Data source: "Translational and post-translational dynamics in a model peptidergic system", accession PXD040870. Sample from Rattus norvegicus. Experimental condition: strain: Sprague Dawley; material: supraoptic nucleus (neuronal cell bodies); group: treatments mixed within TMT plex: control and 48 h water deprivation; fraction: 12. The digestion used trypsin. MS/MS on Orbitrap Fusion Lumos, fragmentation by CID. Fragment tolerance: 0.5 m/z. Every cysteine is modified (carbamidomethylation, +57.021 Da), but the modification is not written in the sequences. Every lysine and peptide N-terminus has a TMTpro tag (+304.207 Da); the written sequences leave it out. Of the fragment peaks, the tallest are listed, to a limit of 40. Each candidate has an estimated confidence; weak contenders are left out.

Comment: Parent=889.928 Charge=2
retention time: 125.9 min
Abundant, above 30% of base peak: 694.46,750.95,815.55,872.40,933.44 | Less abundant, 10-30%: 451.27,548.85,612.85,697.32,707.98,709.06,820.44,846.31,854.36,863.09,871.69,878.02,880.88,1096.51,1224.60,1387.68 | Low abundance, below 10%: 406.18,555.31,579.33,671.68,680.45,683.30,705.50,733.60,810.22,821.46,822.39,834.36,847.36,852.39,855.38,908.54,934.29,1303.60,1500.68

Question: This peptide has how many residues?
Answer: It contains 12 residues.

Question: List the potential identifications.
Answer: {"AEAEEVYQYLEM": "99%"}

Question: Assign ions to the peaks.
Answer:
y_4: 555.31
y_5: 683.30
b_4: 705.50
b_5: 834.36
y_6: 846.31
y_6 M+1: 847.36
precursor-H2O(2+): 880.88
b_6: 933.44
b_6 M+1: 934.29
b_7: 1096.51
b_8: 1224.60
b_9: 1387.68
b_10: 1500.68